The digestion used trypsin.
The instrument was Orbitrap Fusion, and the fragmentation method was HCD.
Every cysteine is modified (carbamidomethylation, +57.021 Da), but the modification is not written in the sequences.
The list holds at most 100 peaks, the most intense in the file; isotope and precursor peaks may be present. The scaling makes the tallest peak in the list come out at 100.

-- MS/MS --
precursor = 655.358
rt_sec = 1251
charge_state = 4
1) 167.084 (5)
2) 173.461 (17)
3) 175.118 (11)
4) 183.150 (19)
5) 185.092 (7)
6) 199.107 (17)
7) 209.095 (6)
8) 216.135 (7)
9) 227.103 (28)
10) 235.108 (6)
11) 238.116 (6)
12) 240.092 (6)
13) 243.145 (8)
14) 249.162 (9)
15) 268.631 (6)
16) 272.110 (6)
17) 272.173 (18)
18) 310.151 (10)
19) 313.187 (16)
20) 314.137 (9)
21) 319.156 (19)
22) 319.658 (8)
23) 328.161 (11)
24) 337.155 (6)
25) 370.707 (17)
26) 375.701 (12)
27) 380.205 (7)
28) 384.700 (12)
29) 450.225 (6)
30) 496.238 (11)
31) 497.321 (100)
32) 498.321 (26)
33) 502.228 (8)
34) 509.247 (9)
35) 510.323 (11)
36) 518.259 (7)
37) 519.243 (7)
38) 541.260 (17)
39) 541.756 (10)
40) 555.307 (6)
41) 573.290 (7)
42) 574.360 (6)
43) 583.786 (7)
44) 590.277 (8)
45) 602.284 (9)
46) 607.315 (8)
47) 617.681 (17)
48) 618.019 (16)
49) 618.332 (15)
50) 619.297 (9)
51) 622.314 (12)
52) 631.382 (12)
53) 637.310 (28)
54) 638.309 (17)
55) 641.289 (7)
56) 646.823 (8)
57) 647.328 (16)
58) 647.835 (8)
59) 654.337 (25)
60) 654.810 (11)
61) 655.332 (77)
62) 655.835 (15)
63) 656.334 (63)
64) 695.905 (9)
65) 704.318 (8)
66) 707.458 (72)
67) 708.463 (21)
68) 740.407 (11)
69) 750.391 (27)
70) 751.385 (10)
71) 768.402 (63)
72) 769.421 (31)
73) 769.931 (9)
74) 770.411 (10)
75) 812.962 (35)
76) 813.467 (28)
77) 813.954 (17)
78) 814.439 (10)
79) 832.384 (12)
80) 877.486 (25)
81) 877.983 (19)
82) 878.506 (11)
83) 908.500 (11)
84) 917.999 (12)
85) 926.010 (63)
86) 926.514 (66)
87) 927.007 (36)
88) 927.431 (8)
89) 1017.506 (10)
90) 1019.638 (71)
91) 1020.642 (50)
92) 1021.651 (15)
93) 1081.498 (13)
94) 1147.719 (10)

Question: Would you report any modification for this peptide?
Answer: No, none to report.

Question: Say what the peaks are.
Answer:
175.118  y1
272.173  y2
497.321  y4
249.162  y4²⁺
707.458  y6
1019.638  y9
510.323  y9²⁺
1147.719  y10
574.360  y10²⁺
631.382  y11²⁺
695.905  y12²⁺
812.962  y14²⁺
877.486  y15²⁺
926.010  y16²⁺
617.681  y16³⁺
243.145  b3
380.205  b4
328.161  b7²⁺
768.402  b8
384.700  b8²⁺
541.260  b11²⁺
268.631  b6-H2O²⁺
637.310  b7-H2O
319.156  b7-H2O²⁺
750.391  b8-H2O
751.385  b8-NH3
375.701  b8-H2O²⁺
740.407  a8
185.092  int(PS)
199.107  int(PE-CO)
216.135  int(SK)
227.103  int(PE)
235.108  int(SF)
313.187  int(KPS)
314.137  int(PES)
319.658  b7-H2O²⁺ 13C
498.321  y4 13C
618.019  y16³⁺ 13C
638.309  b7-H2O 13C
708.463  y6 13C
813.467  y14²⁺ 13C
877.983  y15²⁺ 13C
926.514  y16²⁺ 13C
1020.642  y9 13C
1021.651  y9 13C2

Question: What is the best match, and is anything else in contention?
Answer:
* KGGHSSTLPESFENKPSKPIPKPR (secure)

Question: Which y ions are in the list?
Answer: y1, y2, y4, y6, y9, y10, y11, y12, y14, y15 and y16.

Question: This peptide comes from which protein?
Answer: Ankyrin repeat and sterile alpha motif domain-containing protein 1B (Anks1b, Q8BIZ1), residues 1193 to 1216.

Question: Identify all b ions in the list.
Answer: b3, b4, b7, b8 and b11.